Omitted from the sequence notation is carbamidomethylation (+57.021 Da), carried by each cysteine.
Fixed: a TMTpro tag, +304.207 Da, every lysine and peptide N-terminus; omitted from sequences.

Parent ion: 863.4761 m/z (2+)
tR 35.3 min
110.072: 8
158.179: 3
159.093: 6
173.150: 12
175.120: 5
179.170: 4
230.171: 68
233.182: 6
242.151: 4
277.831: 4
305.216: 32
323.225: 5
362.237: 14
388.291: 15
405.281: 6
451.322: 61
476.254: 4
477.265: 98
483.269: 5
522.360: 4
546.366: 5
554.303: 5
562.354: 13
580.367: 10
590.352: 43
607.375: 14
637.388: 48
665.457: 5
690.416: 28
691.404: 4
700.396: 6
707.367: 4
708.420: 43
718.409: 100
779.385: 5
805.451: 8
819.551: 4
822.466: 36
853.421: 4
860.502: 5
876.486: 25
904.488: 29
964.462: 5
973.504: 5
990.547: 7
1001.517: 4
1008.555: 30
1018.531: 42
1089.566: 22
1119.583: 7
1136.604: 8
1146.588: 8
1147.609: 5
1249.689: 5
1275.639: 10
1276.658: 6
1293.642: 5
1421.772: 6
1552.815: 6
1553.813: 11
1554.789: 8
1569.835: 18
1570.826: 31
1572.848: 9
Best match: GDLQWNAGEK
Estimated probability: 99%
Molecular formula: C64[13C]14H122N16[15N]4O23 | Calculated mass: 1724.9343 Da | Error: +2.0 ppm | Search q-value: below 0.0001 | Protein match: Clathrin coat assembly protein AP180 (Snap91, Q61548) | Residues: 776-785 | Species: Mus musculus | Measured neutral mass: 1724.938 Da
Peak assignments:
110.072: 8 "unknown"
158.179: 3 "unknown"
159.093: 6 "Imm-W"
173.150: 12 "unknown"
175.120: 5 "unknown"
179.170: 4 "unknown"
230.171: 68 "unknown"
233.182: 6 "unknown"
242.151: 4 "internal LQ"
277.831: 4 "unknown"
305.216: 32 "whole tag"
323.225: 5 "unknown"
362.237: 14 "b1+"
388.291: 15 "unknown"
405.281: 6 "unknown"
451.322: 61 "y1+"
476.254: 4 "unknown"
477.265: 98 "b2+"
483.269: 5 "unknown"
522.360: 4 "unknown"
546.366: 5 "unknown"
554.303: 5 "unknown"
562.354: 13 "a3+"
580.367: 10 "y2+"
590.352: 43 "b3+"
607.375: 14 "unknown"
637.388: 48 "y3+"
665.457: 5 "unknown"
690.416: 28 "y4-H2O+"
691.404: 4 "y4-NH3+"
700.396: 6 "b4-H2O+"
707.367: 4 "unknown"
708.420: 43 "y4+"
718.409: 100 "b4+"
779.385: 5 "unknown"
805.451: 8 "unknown"
819.551: 4 "unknown"
822.466: 36 "y5+"
853.421: 4 "unknown"
860.502: 5 "unknown"
876.486: 25 "unknown"
904.488: 29 "b5+"
964.462: 5 "unknown"
973.504: 5 "unknown"
990.547: 7 "y6-H2O+"
1001.517: 4 "b6-NH3+"
1008.555: 30 "y6+"
1018.531: 42 "b6+"
1089.566: 22 "b7+"
1119.583: 7 "y7-NH3+"
1136.604: 8 "y7+"
1146.588: 8 "b8+"
1147.609: 5 "unknown"
1249.689: 5 "y8+"
1275.639: 10 "b9+"
1276.658: 6 "unknown"
1293.642: 5 "unknown"
1421.772: 6 "unknown"
1552.815: 6 "unknown"
1553.813: 11 "unknown"
1554.789: 8 "unknown"
1569.835: 18 "unknown"
1570.826: 31 "unknown"
1572.848: 9 "unknown"

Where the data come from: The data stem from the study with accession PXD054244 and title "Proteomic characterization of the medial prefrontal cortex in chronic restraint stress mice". Organism: Mus musculus. Chronic restraint stress was used to model depression in mice, and proteins of the medial prefrontal cortex were compared between stressed and control mice by TMT-labelled quantitative proteomics. Differential proteins were analysed for functional enrichment, pointing to synaptic function, autophagy and Wnt2b/beta-catenin signalling. Experimental condition: material: medial prefrontal cortex. For digestion, trypsin was used. MS/MS acquired on Orbitrap Fusion Lumos.